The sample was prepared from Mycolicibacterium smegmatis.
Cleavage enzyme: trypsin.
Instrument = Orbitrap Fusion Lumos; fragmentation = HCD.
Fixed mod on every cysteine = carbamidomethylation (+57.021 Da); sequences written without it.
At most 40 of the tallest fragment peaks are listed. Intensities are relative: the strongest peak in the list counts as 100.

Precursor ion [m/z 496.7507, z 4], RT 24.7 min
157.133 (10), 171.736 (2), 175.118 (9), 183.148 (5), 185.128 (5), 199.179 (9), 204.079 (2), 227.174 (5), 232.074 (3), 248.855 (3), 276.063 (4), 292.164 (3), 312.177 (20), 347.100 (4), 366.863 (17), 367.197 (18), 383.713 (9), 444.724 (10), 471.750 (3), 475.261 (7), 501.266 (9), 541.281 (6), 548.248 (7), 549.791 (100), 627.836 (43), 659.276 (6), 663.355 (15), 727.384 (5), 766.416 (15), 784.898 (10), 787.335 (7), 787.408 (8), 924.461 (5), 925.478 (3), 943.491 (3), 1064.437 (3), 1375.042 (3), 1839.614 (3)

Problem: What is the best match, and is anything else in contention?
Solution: ALACDQAGVPLQRYEHR
Assignment confidence: firm, 99%

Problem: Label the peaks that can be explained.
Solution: a2 (157.13), y1 (175.12), b2 (185.13), internal-AC-CO (204.08), internal-AC (232.07), internal-CD (276.06), y2 (312.18), internal-ACD (347.10), y8³⁺ (366.86), y8³⁺+i (367.20), y6²⁺ (444.72), y7²⁺ (501.27), y8-NH3²⁺ (541.28), y8²⁺ (549.79), y10²⁺ (627.84), b6 (659.28), y11²⁺ (663.36), y12²⁺ (727.38), y13²⁺ (784.90), b8 (787.34), internal-PLQRYE (787.41)